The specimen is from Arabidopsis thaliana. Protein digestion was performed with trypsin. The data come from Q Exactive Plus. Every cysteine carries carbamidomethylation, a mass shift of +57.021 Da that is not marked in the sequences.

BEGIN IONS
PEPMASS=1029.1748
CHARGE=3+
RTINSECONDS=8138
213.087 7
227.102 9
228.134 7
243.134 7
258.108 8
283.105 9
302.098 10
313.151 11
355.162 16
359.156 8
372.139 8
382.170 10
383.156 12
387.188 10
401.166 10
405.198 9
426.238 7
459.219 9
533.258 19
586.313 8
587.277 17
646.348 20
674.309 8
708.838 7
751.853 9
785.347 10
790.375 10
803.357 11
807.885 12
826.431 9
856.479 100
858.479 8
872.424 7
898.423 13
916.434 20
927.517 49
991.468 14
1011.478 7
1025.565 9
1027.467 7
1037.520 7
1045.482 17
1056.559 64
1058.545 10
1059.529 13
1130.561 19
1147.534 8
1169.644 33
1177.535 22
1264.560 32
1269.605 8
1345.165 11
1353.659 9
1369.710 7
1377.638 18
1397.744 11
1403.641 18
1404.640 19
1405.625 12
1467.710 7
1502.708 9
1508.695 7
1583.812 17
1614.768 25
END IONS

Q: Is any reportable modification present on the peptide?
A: No, none.

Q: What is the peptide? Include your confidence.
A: SATAQQSEIETEQVGEDLLEAPLLQEEK [firm, 99%]

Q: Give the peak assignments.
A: 856.48 is y7, 1056.56 is y9, 927.52 is y8, 1169.64 is y10, 646.35 is y5, 916.43 is b9, 533.26 is y4, 1404.64 is b13 isotope, 1403.64 is b13, 1045.48 is b10, 1583.81 is y14, 587.28 is b6, 898.42 is b9-H2O, 313.15 is b4-H2O, 803.36 is b8, 1397.74 is y12, 302.10 is GED internal, 785.35 is b8-H2O, 401.17 is VGED internal, 387.19 is y3-H2O, 405.20 is y3, 459.22 is b5, 1502.71 is b14, 359.16 is TEQ internal, 258.11 is EQ internal, 674.31 is b7, 228.13 is QV internal, 243.13 is EI internal, 1027.47 is b10-H2O

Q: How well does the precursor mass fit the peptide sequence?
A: The m/z should be 1029.1735 in theory, so the error is +1.3 ppm.

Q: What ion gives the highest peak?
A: The identity of the m/z 856.479 peak is y7: the last 7 residues (PLLQEEK), charge 1+.

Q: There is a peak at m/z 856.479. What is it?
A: m/z 856.479, ion y7, the last 7 residues (PLLQEEK), charge 1+.

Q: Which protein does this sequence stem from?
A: V-type proton ATPase subunit a2 (VHA-a2, Q9SJT7), residues 155 to 182; the same sequence is also encoded elsewhere (other genes: 1).